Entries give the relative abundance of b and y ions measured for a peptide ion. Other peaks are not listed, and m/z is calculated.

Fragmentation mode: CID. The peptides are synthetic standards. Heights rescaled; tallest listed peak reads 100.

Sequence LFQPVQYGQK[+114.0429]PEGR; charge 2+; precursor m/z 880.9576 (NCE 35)
261.160	3.0 b2
361.183	1.0 y3
389.218	12.0 b3
443.230	2.0 y7 2+
458.236	50.0 y4
486.271	1.0 b4
585.340	8.0 b5
588.791	5.0 y9 2+
638.326	4.0 y10 2+
686.852	100.0 y11 2+
700.374	20.0 y5
713.398	9.0 b6
750.881	15.0 y12 2+
765.391	2.0 b12 2+
824.416	9.0 y13 2+
828.432	7.0 y6
885.454	13.0 y7
933.483	3.0 b8
1048.517	35.0 y8
1061.542	9.0 b9
1176.576	25.0 y9
1275.644	3.0 y10
1303.679	30.0 b10
1372.697	81.0 y11
1500.755	2.0 y12
1529.775	4.0 b12

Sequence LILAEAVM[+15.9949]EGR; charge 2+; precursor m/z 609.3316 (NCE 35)
175.119	3.0 y1
227.175	40.0 b2
232.140	15.0 y2
304.147	2.0 y5 2+
339.666	2.0 y6 2+
340.259	34.0 b3
361.183	29.0 y3
404.187	6.0 y7 2+
411.297	30.0 b4
439.705	9.0 y8 2+
496.247	100.0 y9 2+
508.218	80.0 y4
540.339	36.0 b5
552.790	18.0 y10 2+
678.324	77.0 y6
710.445	77.0 b7
807.367	72.0 y7
857.480	22.0 b8
878.404	74.0 y8
986.523	15.0 b9
991.488	87.0 y9
1043.544	10.0 b10
1104.572	2.0 y10

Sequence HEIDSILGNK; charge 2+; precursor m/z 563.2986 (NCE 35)
261.156	9.5 y2
267.109	54.1 b2
318.177	21.6 y3
380.193	13.5 b3
404.714	2.7 b7 2+
430.248	2.7 y8 2+
431.261	21.6 y4
433.224	9.5 b8 2+
495.220	27.0 b4
544.345	2.7 y5
582.252	2.7 b5
631.377	29.7 y6
695.336	13.5 b6
746.404	29.7 y7
808.420	20.3 b7
859.488	100.0 y8
865.441	10.8 b8
979.484	8.1 b9
988.531	45.9 y9

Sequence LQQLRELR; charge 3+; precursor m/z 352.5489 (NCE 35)
175.119	1.0 y1
242.150	11.0 b2
287.177	3.0 y4 2+
288.203	7.0 y2
320.200	2.0 b5 2+
343.719	10.0 y5 2+
370.208	2.0 b3
384.722	1.0 b6 2+
407.748	100.0 y6 2+
417.246	2.0 y3
471.778	80.0 y7 2+